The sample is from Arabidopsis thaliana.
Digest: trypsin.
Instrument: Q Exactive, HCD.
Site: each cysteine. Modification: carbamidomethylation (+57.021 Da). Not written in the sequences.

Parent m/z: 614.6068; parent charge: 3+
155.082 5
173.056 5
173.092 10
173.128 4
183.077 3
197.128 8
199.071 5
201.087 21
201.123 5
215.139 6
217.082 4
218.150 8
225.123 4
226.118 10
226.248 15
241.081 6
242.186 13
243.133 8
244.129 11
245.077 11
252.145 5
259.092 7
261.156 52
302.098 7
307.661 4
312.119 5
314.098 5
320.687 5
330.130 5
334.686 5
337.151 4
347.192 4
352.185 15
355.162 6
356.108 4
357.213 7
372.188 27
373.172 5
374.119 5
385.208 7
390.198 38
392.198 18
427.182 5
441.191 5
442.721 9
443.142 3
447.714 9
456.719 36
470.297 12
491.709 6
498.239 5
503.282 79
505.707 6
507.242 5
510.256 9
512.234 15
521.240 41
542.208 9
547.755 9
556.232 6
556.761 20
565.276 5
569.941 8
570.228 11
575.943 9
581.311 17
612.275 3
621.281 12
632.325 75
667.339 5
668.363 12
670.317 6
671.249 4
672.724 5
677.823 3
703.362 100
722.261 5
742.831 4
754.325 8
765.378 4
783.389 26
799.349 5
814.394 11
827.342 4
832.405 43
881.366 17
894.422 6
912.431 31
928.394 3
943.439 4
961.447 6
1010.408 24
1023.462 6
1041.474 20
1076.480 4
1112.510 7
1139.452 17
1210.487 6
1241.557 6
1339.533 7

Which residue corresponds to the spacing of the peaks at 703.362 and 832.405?
gap=129.043; residue=glutamate (E); residue mass=129.043

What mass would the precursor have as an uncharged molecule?
The neutral mass is 1840.799 Da, from (m/z − 1.00728) × 3.

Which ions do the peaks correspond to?
m/z 173.092: internal EA-CO
m/z 183.077: internal EA-H2O
m/z 201.087: internal EA
m/z 215.139: internal EI-CO
m/z 217.082: internal ED-CO
m/z 225.123: internal EI-H2O
m/z 241.081: internal EE-H2O
m/z 242.186: b2+
m/z 243.133: internal EI
m/z 244.129: y2-NH3+
m/z 245.077: internal ED
m/z 252.145: y4++
m/z 259.092: internal EE
m/z 261.156: y2+
m/z 307.661: y5-H2O++
m/z 312.119: internal EEA-H2O
m/z 330.130: internal EEA
m/z 334.686: b6-H3PO4++
m/z 352.185: y6++
m/z 356.108: internal EDE-H2O
m/z 357.213: b3+
m/z 372.188: y3-H2O+
m/z 373.172: y3-NH3+
m/z 374.119: internal EDE
m/z 390.198: y3+
m/z 392.198: b7-H3PO4++
m/z 456.719: b8-H3PO4++
m/z 470.297: b4+
m/z 503.282: y4+
m/z 505.707: b8++
m/z 521.240: b9-H3PO4++
m/z 556.761: b10-H3PO4++
m/z 570.228: b9++
m/z 621.281: b11-H3PO4++
m/z 632.325: y5+
m/z 668.363: b6-H3PO4+
m/z 677.823: b12-H3PO4++
m/z 703.362: y6+
m/z 783.389: b7-H3PO4+
m/z 814.394: y7-H2O+
m/z 832.405: y7+
m/z 881.366: b7+
m/z 912.431: b8-H3PO4+
m/z 943.439: y8-H2O+
m/z 961.447: y8+
m/z 1010.408: b8+
m/z 1041.474: b9-H3PO4+
m/z 1076.480: y9+
m/z 1112.510: b10-H3PO4+
m/z 1139.452: b9+
m/z 1210.487: b10+
m/z 1241.557: b11-H3PO4+
m/z 1339.533: b11+

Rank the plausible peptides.
LKDLS[Phospho]EDEEAEIENK
Estimated confidence: 0.98

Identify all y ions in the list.
y2, y3, y4, y5, y6, y7, y8 and y9.

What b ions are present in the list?
b2, b3, b4, b7, b8, b9, b10 and b11.

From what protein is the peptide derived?
M phase phosphoprotein 10 (MPP10, Q9FJY5), residues 260 to 274 (shared; other genes: 3).